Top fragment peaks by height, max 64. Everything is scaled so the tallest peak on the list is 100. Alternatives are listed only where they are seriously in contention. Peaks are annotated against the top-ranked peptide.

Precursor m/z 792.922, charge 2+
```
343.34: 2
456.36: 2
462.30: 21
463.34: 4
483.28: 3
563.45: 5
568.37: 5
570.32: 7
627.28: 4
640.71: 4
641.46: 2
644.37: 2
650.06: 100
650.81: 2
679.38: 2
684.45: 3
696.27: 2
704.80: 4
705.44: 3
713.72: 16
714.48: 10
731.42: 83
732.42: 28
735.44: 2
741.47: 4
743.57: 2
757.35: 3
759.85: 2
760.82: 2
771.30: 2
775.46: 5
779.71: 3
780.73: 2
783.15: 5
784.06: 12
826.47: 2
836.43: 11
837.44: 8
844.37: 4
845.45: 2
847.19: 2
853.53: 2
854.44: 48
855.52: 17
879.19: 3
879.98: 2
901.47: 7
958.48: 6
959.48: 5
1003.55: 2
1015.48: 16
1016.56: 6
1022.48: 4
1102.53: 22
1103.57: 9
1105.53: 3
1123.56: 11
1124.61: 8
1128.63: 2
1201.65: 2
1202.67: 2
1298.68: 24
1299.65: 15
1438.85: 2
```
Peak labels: y4 at 462.30, y4 13C at 463.34, b5 at 483.28, y5 at 563.45, b6 at 570.32, b7 at 627.28, y14²⁺ at 650.06, b8 at 684.45, y15²⁺ at 713.72, y7 at 731.42, y7 13C at 732.42, b9 at 741.47, precursor-H2O²⁺ at 784.06, b10-H2O at 836.43, b10 at 854.44, b10 13C at 855.52, y9 at 901.47, y10 at 958.48, y10 13C at 959.48, y11 at 1015.48, y11 13C at 1016.56, b12 at 1022.48, y12 at 1102.53, y12 13C at 1103.57, b13-H2O at 1105.53, b13 at 1123.56, b13 13C at 1124.61, y13 at 1201.65, b14-H2O at 1202.67, y14 at 1298.68, y14 13C at 1299.65, b16 at 1438.85
Best match: SAQPVSGGGIPATPFAK, 99%
Mods: none; Theoretical neutral mass: 1583.8308 Da; Precursor neutral mass: 1583.829 Da

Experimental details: Taxonomy: Magallana gigas. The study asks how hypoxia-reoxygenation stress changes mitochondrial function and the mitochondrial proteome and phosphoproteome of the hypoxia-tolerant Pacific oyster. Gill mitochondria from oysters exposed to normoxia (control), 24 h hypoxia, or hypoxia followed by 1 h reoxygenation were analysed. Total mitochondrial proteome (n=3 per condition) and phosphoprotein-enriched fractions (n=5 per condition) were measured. Conditions of this sample: material: gill mitochondria; extract: phosphoprotein-enriched mitochondrial proteins. For digestion, trypsin was used. Ions fragmented via CID. Low-resolution MS/MS; allow 0.5 m/z on fragment masses.